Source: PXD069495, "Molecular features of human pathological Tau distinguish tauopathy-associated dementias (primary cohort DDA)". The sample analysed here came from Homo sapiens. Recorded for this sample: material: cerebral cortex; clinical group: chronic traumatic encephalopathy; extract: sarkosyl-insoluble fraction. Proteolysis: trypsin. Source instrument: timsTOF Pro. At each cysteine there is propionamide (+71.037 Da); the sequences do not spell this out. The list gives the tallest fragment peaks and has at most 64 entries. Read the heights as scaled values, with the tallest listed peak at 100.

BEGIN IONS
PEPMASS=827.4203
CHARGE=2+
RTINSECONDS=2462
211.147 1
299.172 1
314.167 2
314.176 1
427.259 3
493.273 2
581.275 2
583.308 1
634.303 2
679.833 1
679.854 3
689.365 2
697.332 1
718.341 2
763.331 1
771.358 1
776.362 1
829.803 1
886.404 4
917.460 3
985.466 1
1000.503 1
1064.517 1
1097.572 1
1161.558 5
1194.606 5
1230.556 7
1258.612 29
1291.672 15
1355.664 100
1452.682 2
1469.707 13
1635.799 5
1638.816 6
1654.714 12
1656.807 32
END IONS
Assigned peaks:
* 689.365 = y7
* 917.460 = y9 +VE
* 1064.517 = y10 +M[Oxidation]
* 1161.558 = y11 +P
* 581.275 = y11^2
* 1258.612 = y12 +P
* 1355.664 = y13 +P
* 1469.707 = y14 +N
* 299.172 = b3 +LAN
* 493.273 = b5 +PP
* 1000.503 = y10-64
* 1194.606 = y12-64
* 1291.672 = y13-64
* 1452.682 = y14-17
Proposed peptide: LANPPPM[Oxidation]VEGEGLASR
Estimated probability: 90%
Close rivals: none
Modified residues: oxidation on M7; Elemental formula: C70H116N20O24S; Monoisotopic mass: 1652.8192 Da; Precursor mass error: +4.1 ppm; Matched intensity: 67%; Bond coverage: 7 of 15; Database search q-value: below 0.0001; Taxon: Homo sapiens